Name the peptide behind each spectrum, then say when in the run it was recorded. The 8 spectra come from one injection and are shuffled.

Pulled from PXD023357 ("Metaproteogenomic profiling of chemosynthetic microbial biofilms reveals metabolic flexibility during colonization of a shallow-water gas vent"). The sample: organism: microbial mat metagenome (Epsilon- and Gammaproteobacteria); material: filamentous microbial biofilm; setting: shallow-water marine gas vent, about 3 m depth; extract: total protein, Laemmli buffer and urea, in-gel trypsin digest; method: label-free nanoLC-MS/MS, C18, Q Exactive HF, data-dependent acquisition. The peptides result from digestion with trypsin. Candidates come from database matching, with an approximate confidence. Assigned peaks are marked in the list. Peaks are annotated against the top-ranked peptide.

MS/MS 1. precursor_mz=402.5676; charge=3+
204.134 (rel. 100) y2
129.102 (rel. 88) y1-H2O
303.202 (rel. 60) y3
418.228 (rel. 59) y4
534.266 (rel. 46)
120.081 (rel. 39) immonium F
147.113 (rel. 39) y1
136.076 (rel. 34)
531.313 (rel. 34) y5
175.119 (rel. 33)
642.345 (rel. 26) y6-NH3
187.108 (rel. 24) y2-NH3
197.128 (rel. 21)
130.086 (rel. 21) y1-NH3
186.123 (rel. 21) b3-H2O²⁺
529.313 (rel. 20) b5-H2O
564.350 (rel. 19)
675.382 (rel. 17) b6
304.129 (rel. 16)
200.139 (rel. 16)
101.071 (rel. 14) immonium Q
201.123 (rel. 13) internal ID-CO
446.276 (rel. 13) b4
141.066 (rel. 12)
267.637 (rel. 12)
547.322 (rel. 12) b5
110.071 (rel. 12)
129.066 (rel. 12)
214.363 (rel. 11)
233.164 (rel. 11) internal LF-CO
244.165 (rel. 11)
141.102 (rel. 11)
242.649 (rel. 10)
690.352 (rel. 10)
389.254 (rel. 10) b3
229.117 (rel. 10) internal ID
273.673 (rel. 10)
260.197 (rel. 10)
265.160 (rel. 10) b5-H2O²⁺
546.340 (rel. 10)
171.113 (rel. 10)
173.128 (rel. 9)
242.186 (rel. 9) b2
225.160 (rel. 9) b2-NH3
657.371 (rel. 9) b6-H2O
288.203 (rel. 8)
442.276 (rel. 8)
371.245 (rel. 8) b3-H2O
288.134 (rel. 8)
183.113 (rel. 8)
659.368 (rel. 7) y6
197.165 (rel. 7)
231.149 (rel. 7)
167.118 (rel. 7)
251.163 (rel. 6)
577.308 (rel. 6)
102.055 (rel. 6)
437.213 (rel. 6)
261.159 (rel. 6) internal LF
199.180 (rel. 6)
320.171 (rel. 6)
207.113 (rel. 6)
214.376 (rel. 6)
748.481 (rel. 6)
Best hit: KLFGTQIDVGK - confident, 99%
Elution time: 85.1 minutes

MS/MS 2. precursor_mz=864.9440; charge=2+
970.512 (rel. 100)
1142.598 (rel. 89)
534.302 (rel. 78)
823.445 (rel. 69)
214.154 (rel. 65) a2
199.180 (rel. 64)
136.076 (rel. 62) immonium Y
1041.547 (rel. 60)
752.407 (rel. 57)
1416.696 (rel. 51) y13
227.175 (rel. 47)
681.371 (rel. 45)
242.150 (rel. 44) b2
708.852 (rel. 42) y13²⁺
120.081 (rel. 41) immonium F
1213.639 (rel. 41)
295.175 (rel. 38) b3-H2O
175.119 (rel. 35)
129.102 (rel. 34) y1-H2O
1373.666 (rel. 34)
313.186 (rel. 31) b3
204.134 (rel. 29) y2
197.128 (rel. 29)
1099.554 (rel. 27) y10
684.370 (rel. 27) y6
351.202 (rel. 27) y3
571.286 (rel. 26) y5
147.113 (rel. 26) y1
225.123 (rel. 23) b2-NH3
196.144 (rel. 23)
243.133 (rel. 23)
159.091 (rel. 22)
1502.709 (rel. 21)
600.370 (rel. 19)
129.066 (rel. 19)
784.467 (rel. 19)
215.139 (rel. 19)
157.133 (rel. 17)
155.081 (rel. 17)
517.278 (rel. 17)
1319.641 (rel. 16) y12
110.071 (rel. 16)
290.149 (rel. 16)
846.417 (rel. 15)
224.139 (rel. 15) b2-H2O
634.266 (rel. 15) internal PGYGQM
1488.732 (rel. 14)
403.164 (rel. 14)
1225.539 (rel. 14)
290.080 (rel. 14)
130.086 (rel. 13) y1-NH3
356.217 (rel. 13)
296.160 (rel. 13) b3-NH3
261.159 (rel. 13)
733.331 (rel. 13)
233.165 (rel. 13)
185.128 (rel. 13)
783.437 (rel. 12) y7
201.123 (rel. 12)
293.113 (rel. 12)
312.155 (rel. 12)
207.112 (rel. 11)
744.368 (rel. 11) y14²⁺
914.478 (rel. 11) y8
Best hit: QIAPGYGQMVLGYFGK - confident, 99%
Elution time: 142.5 minutes

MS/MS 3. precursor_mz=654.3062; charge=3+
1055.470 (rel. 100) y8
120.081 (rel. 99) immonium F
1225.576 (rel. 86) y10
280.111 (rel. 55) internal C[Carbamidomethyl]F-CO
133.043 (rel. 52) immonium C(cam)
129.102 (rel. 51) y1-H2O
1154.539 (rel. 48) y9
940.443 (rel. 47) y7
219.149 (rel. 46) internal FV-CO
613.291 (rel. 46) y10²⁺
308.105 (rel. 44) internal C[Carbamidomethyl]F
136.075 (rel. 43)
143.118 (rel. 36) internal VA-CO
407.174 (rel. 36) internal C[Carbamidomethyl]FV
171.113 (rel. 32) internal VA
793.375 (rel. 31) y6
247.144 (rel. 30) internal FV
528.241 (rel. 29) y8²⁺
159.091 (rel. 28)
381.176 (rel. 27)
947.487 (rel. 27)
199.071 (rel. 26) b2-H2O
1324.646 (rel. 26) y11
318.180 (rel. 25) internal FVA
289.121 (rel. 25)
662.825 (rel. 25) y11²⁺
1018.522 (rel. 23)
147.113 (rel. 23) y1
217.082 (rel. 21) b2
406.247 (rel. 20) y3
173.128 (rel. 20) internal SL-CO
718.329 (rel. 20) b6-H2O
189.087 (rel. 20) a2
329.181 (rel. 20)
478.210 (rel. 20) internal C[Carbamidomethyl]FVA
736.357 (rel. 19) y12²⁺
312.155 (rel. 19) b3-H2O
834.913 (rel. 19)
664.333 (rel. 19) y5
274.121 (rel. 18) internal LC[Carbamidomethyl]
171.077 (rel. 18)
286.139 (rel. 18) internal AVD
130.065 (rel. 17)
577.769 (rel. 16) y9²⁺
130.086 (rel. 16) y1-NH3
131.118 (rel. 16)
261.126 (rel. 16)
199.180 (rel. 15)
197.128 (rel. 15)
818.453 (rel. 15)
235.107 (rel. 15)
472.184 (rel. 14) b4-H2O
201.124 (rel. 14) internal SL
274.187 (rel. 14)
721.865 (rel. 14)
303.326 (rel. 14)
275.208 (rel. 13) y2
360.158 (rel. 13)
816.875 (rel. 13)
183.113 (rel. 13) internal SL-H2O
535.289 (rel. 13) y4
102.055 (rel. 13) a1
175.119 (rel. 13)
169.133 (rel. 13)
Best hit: ESLC[Carbamidomethyl]FVAVDFEEEMKK - confident, 99%
Elution time: 138.7 minutes

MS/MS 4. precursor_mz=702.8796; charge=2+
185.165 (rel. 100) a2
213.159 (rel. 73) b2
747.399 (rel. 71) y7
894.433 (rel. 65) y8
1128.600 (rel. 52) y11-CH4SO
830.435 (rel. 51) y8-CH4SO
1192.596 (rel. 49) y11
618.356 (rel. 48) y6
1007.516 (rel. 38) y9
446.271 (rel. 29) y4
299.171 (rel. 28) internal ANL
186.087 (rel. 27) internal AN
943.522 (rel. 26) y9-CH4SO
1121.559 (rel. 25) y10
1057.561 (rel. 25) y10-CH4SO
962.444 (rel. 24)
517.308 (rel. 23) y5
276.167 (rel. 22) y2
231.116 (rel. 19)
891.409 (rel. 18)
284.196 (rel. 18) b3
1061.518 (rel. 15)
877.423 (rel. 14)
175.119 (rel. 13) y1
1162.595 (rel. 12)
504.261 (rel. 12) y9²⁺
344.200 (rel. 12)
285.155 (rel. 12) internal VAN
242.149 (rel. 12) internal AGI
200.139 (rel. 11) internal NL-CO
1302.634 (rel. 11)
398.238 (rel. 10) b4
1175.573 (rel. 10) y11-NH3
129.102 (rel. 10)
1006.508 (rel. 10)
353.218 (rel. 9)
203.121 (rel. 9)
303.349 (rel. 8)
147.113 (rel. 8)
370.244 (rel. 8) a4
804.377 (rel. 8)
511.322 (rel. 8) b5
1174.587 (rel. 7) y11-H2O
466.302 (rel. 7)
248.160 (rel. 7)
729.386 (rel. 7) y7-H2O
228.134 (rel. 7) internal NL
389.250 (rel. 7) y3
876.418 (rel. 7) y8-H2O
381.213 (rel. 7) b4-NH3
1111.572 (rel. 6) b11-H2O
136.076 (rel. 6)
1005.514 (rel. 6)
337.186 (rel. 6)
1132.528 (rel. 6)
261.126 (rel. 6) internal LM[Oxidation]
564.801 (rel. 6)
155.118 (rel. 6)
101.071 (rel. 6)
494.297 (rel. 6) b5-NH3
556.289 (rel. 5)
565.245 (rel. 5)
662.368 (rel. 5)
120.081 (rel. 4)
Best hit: LVANLM[Oxidation]ETAGITR - confident, 99%
Elution time: 91.9 minutes

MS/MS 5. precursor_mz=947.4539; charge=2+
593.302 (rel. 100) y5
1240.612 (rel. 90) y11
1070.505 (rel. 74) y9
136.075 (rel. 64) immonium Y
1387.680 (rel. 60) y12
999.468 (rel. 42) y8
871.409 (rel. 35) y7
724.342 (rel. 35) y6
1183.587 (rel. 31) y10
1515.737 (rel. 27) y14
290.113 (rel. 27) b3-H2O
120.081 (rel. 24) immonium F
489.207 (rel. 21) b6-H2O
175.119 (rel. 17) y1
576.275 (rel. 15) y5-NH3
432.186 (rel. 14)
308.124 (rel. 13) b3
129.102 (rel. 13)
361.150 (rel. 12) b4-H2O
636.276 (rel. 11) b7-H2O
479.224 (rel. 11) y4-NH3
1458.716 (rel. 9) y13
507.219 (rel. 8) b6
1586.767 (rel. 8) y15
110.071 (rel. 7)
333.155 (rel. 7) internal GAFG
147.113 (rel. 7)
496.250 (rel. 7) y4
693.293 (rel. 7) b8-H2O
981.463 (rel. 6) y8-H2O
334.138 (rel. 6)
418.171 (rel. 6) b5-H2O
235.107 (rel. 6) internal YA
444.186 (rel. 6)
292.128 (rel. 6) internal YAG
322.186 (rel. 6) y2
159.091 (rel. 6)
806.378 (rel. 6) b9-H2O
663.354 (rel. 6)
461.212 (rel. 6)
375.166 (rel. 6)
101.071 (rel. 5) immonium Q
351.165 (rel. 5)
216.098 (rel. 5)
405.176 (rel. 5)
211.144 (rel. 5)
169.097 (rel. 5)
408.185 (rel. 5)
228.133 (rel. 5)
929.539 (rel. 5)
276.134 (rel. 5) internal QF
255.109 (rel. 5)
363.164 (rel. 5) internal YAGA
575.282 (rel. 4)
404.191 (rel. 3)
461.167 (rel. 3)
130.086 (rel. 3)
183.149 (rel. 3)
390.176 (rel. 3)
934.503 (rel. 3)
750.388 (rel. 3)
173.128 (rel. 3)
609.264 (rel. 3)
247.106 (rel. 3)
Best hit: GSYAGAFGLAQFMPSSFR - confident, 99%
Elution time: 150.7 minutes

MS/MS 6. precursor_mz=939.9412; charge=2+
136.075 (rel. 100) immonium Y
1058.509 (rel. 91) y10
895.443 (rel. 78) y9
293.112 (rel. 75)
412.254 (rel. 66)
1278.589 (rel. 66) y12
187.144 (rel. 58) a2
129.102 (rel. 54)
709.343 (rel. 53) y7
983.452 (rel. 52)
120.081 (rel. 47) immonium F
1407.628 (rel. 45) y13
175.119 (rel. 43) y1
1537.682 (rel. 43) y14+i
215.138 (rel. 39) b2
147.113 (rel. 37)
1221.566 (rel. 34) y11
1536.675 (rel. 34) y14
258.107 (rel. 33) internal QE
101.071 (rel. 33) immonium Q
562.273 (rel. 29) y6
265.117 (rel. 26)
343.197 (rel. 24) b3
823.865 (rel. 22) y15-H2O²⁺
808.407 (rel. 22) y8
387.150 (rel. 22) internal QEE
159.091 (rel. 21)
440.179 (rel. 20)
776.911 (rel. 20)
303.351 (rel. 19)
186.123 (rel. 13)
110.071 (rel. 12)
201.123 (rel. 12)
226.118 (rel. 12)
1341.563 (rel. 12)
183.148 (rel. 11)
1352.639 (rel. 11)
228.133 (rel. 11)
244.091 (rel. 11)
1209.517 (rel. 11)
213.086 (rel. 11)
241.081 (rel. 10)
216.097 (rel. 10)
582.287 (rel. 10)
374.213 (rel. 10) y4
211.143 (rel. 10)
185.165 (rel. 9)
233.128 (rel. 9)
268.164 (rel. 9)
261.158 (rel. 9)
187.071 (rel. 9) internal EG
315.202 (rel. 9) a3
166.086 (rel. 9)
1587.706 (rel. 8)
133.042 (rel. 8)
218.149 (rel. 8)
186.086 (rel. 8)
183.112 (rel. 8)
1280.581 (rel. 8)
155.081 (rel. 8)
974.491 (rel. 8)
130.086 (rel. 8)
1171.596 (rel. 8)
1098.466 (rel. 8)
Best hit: TLQEEGYYSVFGMAGAR - confident, 99%
Elution time: 133.6 minutes

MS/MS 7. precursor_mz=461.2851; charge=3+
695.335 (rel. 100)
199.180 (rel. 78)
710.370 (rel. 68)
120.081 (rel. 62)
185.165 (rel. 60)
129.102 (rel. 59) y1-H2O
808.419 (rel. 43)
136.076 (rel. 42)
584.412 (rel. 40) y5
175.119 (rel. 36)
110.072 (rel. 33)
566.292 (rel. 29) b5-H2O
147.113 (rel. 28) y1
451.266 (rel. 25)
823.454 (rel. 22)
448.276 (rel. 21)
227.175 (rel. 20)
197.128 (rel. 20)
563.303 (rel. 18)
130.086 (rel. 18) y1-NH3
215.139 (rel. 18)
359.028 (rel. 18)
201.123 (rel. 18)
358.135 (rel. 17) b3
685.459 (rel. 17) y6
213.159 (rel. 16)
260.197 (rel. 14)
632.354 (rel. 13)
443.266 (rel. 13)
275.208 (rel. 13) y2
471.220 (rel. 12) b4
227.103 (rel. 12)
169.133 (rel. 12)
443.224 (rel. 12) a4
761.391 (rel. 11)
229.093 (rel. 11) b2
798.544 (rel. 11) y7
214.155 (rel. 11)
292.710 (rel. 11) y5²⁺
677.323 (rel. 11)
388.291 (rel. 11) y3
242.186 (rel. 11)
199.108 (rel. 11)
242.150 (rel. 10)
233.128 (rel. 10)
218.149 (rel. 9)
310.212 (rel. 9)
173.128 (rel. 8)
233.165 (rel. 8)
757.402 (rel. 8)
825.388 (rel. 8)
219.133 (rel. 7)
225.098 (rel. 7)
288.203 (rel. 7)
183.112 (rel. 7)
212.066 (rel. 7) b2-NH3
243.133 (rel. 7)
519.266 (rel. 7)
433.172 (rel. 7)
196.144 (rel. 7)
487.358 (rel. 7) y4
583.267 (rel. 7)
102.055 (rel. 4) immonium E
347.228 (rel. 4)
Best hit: NNEIIITPVLKK - confident, 99%
Elution time: 100.7 minutes

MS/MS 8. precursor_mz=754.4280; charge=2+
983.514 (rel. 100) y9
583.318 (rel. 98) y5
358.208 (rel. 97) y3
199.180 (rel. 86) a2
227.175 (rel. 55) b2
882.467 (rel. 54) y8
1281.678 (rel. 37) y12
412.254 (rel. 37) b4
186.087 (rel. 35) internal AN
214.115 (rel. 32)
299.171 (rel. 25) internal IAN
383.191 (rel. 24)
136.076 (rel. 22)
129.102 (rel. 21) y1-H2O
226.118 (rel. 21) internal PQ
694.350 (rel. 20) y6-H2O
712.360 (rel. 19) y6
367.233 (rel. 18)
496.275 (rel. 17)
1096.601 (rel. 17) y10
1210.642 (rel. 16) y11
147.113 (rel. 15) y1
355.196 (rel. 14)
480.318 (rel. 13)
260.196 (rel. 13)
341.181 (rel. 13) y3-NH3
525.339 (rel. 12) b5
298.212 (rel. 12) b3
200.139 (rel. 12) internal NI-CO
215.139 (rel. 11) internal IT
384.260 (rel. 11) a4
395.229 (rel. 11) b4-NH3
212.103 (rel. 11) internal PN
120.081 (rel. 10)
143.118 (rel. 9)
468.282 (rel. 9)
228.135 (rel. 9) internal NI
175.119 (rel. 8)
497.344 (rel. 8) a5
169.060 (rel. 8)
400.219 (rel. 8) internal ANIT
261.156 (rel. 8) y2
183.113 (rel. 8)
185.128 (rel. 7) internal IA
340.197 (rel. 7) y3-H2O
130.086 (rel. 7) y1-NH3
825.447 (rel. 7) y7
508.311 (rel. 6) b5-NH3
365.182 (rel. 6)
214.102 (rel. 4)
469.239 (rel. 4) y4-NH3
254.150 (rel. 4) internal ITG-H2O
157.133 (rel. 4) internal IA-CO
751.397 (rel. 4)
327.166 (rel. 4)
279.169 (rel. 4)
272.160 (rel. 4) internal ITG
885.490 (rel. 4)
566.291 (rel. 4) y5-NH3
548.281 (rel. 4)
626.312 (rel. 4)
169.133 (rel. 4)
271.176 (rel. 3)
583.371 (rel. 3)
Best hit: LIANITGIEPQPNK - confident, 99%
Elution time: 110.6 minutes